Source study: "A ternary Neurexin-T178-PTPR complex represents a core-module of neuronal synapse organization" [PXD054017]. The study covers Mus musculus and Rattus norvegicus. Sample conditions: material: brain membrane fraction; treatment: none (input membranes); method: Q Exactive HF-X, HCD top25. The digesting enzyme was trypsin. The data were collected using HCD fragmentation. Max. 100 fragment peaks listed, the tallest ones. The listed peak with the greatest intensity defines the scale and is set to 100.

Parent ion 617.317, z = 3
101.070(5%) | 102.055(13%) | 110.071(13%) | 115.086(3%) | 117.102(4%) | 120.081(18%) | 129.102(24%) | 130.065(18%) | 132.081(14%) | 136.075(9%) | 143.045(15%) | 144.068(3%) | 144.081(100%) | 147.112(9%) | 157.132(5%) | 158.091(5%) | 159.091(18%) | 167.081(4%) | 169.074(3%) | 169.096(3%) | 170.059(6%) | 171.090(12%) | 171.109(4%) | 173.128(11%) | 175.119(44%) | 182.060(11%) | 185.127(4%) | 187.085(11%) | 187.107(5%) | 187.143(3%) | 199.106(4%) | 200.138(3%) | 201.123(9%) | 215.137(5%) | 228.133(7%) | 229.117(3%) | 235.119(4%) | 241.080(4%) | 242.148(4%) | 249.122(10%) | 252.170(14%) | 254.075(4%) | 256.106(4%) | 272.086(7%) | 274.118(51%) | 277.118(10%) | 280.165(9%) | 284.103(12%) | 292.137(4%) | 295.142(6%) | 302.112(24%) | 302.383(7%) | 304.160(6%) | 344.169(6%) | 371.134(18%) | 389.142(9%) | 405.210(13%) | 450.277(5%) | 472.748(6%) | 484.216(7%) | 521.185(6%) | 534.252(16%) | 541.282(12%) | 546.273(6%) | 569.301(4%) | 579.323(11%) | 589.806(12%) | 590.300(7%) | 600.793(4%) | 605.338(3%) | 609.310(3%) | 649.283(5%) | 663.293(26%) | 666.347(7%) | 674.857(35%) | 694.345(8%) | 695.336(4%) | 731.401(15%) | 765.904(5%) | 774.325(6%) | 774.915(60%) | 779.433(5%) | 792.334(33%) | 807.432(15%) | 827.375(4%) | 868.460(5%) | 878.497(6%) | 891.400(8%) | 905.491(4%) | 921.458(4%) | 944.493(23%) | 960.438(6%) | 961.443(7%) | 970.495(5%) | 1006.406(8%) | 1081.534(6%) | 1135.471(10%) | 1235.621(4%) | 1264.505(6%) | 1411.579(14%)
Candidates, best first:
#1 DWSILGPHHLDEFKR [0.99]
Formula: C85H124N24O23; Backbone bonds with an ion: 12 of 14; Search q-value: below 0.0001
Fragment matches: y1 at 175.119, y3 at 450.277, y4 at 579.323, y5 at 694.345, y6 at 807.432, y7 at 944.493, y7^2 at 472.748, y8 at 1081.534, y8^2 at 541.282, y9^2 at 589.806, y10 at 1235.621, y11^2 at 674.857, y12^2 at 731.401, y13^2 at 774.915, b2 at 302.112, b3 at 389.142, y1-NH3 at 158.091, y10-H2O^2 at 609.310, y11-NH3^2 at 666.347, y13-H2O^2 at 765.904, b2-H2O at 284.103, b3-H2O at 371.134, b4-H2O at 484.216, a2 at 274.118, int(LG) at 171.109, int(SI-CO) at 173.128, int(SI) at 201.123, int(LD) at 229.117, int(PH) at 235.119, int(EF-CO) at 249.122, int(EF) at 277.118, int(GPH) at 292.137, int(EFK) at 405.210, E immonium at 102.055, H immonium at 110.071, F immonium at 120.081, W immonium at 159.091, y9^2 M+1 at 590.300